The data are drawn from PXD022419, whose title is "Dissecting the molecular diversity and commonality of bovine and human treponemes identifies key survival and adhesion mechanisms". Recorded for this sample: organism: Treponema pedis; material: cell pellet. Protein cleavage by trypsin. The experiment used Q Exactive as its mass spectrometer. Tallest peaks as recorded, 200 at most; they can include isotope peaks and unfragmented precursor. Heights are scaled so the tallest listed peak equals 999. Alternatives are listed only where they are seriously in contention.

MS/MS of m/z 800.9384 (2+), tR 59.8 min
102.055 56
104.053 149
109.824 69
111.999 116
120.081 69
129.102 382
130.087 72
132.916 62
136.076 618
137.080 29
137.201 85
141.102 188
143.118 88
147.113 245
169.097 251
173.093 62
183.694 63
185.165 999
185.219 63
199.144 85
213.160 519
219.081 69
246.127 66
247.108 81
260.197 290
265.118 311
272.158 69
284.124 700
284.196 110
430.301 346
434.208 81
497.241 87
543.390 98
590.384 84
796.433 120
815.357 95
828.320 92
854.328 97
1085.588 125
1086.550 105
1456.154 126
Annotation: 185.165 a2+; 136.076 Y immonium; 213.160 b2+; 129.102 y1-H2O+; 430.301 y4+; 260.197 y2+; 147.113 y1+; 104.053 M immonium; 1085.588 y9+; 284.196 b3+; 543.390 y5+; 497.241 int(YYIG); 130.087 y1-NH3+; 272.158 int(VAT); 219.081 int(MS); 173.093 int(AT); 102.055 E immonium; 137.080 Y immonium isotope
What it could be:
1) IVATMSEYYIGIIK [confident]
Modified residues: none
Molecular formula: C75H121N15O21S
Error: +2.5 ppm
Backbone bonds with an ion: 7 of 13
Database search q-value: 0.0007
From protein: (Fe-S)-binding protein (TPE_1246, S6A3P0)
Neutral mass: 1599.862 Da